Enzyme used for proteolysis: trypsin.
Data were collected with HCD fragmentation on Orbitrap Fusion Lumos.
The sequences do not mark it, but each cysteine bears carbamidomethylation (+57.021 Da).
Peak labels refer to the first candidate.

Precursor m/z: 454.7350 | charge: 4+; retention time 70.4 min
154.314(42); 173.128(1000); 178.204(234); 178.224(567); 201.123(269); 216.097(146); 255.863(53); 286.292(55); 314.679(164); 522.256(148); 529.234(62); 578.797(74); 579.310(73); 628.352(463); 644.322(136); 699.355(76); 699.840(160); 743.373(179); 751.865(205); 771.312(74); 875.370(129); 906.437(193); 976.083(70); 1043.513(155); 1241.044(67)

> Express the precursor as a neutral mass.
Mass (neutral) 1814.911 Da, computed as (m/z − 1.00728) × 4.

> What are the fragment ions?
y4 628.352 | y4^2 314.679 | y5 +D 743.373 | y6 +Y 906.437 | y7 +H 1043.513 | y7^2 522.256 | y8^2 +L 578.797 | y9^2 +M 644.322 | y11^2 +SQ 751.865 | b2 +SL 201.123 | y10-17^2 699.840 | a2 173.128 | int. SQ 216.097

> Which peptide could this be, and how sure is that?
1. SLLSQMLHYDPNK[GG]R [99%]

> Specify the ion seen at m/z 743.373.
m/z 743.373: y5, the last 5 residues (DPNKR), charge 1+.